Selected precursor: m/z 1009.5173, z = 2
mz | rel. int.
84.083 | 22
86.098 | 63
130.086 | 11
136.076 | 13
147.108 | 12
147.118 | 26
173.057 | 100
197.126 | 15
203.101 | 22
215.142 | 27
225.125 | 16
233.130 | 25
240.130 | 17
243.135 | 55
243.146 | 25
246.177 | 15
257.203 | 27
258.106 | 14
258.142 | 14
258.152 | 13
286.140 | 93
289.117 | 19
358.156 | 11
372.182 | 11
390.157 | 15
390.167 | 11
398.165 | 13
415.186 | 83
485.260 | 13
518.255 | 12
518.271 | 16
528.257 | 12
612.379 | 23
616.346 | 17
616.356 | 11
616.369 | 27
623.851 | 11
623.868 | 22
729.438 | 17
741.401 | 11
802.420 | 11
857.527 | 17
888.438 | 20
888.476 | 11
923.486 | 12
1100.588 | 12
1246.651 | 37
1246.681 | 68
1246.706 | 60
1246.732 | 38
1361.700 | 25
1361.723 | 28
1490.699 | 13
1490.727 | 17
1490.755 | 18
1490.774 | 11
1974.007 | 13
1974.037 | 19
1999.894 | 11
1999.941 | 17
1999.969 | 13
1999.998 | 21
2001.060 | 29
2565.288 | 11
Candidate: [Carbamyl]-EIELEDPYEKIGAELVK [probable]
Elemental formula: C90H144N20O32 | Mass error: -2.7 ppm | Matched intensity: 43% | Source protein: Chaperonin GroEL (groL, A0A423V5M7) | Protein's organism: Streptomyces globisporus
What each peak is: imm. L/I (86.098); y1-NH3 (130.086); imm. Y (136.076); b1 (173.057); y2 (246.177); int GAE (258.106); a2 (258.142); b2 (286.140); int LED (358.156); b3 (415.186); int IELE (485.260); int PYEK (518.255); b4 (528.257); y6 (616.369); y11 2+ (623.851); y7 (729.438); y14 2+ (802.420); y8 (857.527); y16 2+ (923.486); y11 (1246.706); y12 (1361.723); y13 (1490.774)

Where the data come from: Biological source: Streptomyces globisporus. Recorded for this sample: material: mycelium; setting: rhizosphere isolate of wild medicinal plants; medium: ISP-4 broth; time: 3 days growth; extract: intracellular proteins, tryptic digest. The digestion used trypsin. Instrument used: TripleTOF 5600.